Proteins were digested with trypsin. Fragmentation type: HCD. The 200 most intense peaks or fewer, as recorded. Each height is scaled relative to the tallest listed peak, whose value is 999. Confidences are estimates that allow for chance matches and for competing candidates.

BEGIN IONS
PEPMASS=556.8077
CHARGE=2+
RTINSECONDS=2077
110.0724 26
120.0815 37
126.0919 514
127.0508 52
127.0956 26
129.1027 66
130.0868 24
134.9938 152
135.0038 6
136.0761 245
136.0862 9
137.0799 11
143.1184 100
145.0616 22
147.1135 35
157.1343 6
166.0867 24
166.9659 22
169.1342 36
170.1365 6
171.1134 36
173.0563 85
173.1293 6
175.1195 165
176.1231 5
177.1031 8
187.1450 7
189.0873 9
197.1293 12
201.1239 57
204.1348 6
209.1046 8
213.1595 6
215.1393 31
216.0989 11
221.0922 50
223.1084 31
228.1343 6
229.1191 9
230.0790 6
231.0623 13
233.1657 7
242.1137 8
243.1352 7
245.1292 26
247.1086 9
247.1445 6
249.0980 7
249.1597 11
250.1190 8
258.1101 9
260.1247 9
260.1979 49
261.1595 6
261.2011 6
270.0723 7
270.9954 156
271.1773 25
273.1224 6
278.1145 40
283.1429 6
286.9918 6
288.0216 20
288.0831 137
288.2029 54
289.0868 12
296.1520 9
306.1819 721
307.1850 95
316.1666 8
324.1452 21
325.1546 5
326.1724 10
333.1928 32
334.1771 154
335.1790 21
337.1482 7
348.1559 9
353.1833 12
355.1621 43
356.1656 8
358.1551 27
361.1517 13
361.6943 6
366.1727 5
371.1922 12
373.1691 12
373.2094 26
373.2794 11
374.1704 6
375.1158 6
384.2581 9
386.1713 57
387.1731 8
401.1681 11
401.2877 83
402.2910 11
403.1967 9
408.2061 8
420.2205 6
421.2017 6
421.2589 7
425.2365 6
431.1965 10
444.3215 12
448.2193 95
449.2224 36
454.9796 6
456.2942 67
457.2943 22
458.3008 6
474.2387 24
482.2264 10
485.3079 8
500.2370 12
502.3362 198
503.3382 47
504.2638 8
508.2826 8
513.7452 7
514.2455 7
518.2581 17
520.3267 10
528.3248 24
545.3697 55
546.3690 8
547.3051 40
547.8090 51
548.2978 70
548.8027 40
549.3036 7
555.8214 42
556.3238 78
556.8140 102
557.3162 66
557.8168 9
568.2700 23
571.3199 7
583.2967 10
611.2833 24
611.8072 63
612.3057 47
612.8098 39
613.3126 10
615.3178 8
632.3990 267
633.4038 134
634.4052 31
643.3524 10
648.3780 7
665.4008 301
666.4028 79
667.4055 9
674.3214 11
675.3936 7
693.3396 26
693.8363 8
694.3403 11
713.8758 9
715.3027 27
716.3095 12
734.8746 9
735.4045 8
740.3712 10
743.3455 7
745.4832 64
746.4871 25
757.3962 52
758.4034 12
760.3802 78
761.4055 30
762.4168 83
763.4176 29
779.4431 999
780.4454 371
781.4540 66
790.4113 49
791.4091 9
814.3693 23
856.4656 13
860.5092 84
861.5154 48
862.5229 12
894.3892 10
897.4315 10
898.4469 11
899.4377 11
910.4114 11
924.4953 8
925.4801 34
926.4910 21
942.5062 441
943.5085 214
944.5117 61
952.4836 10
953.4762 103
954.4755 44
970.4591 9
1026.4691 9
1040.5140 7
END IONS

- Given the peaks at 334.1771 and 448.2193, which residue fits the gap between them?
  The peaks are 114.0422 apart, matching asparagine (N) with residue mass 114.0429.

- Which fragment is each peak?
  136.08: Imm-Y, 137.08: Imm-Y 13C, 143.12: a1, 171.11: b1, 175.12: y1, 176.12: y1 13C, 187.15: int(TL-CO), 197.13: int(TL-H2O), 215.14: int(TL), 250.12: int(YN-CO), 271.18: y2-NH3, 278.11: int(YN), 288.20: y2, 306.18: a2, 307.19: a2 13C, 316.17: b2-H2O, 334.18: b2, 335.18: b2 13C, 348.16: b5-NH3^2, 384.26: y3-NH3, 401.29: y3, 402.29: y3 13C, 420.22: a3, 431.20: b3-NH3, 448.22: b3, 449.22: b3 13C, 485.31: y4-NH3, 502.34: y4, 503.34: y4 13C, 547.81: precursor-H2O^2, 548.30: precursor-NH3^2, 548.80: precursor-NH3^2 13C, 549.30: precursor-NH3^2 13C2, 556.81: precursor^2, 557.32: precursor^2 13C, 557.82: precursor^2 13C2, 611.28: b4, 648.38: y5-NH3, 665.40: y5, 666.40: y5 13C, 667.41: y5 13C2, 762.42: y6-NH3, 763.42: y6-NH3 13C, 779.44: y6, 780.45: y6 13C, 781.45: y6 13C2, 924.50: y7-H2O, 925.48: y7-NH3, 926.49: y7-NH3 13C, 942.51: y7, 943.51: y7 13C, 944.51: y7 13C2

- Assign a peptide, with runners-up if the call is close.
  [Acetyl]-KYNYTLLR
Chance of being right: 0.98
Could also be: none found

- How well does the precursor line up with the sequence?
  From the calculated m/z, 556.8086, an error of -1.6 ppm follows.

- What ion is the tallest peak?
  The ion y6 gives the peak at m/z 779.4431; it corresponds to the last 6 residues (NYTLLR), charge 1+.